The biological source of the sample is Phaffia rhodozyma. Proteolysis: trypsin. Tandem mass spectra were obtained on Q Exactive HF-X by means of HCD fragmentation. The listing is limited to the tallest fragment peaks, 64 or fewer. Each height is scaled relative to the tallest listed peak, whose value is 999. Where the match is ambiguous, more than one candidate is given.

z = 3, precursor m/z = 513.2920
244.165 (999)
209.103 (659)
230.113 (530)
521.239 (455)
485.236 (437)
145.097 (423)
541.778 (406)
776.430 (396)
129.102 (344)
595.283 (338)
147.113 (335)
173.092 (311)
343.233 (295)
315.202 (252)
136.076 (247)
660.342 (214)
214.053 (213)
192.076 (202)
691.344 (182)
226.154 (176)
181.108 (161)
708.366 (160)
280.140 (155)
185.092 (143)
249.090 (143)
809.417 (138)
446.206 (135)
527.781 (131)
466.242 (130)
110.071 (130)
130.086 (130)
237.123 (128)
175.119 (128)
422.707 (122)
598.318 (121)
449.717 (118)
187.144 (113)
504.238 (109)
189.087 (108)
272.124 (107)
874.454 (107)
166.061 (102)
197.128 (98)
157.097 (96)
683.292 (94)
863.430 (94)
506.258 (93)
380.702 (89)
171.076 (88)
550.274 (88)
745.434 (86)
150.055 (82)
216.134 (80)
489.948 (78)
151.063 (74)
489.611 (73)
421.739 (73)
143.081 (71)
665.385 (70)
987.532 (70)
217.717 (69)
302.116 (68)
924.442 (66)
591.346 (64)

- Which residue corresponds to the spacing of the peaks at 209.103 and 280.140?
  Spacing 71.037 -> alanine (A), residue mass 71.037.

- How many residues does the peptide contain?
  It has 15 residues.

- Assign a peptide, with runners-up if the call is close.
  AHAAAQPHNALIVPK (confidence 0.99)

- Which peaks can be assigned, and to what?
  y2 244.165, b2 209.103, b10++ 485.236, b11++ 541.778, y1-H2O 129.102, y1 147.113, y3 343.233, y2-H2O 226.154, a2 181.108, b3 280.140, H immonium 110.071, y1-NH3 130.086, b12++ 598.318, b9++ 449.717, b6 550.274, y14+++ isotope 489.948, y14+++ 489.611, y13++ 665.385